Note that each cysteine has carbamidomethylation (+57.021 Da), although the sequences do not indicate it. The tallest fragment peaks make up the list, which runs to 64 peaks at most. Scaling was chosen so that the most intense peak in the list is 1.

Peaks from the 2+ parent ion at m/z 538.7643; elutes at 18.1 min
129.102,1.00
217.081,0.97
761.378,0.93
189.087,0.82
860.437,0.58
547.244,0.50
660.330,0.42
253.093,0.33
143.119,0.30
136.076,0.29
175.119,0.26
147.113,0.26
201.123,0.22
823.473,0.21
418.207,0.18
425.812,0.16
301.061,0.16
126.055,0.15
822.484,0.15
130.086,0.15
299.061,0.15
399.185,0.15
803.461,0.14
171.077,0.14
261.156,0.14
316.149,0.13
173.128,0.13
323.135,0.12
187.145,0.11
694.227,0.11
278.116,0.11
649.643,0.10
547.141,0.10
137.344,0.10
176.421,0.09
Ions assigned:
y1: 175.12
y3: 418.21
y4: 547.24
y5: 660.33
y6: 761.38
y7: 860.44
b2: 217.08
b3: 316.15
b4-18: 399.19
a2: 189.09
internal VT-28: 173.13
internal VT: 201.12
Peptide: SEVTIEENR
Certainty: secure, 99%
Other candidates: -
Molecular formula: C43H73N13O19
Monoisotopic mass: 1075.5146 Da
Error: -0.5 ppm
Explained intensity: 54%
Backbone bonds with an ion: 6 of 8
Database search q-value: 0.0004
Order taken from the database: S1-E2, E7-N8

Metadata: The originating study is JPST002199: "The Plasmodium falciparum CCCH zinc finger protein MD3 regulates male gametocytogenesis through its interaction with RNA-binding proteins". The study asks how the CCCH zinc finger protein MD3 controls male gametocyte development in Plasmodium falciparum. Proximity labelling (BioID) of MD3 in gametocytes, followed by mass spectrometry of the biotinylated proteins, was used to map its interaction network. Sample conditions: organism: Plasmodium falciparum. Proteins were subjected to digestion with trypsin. The fragments were produced by HCD.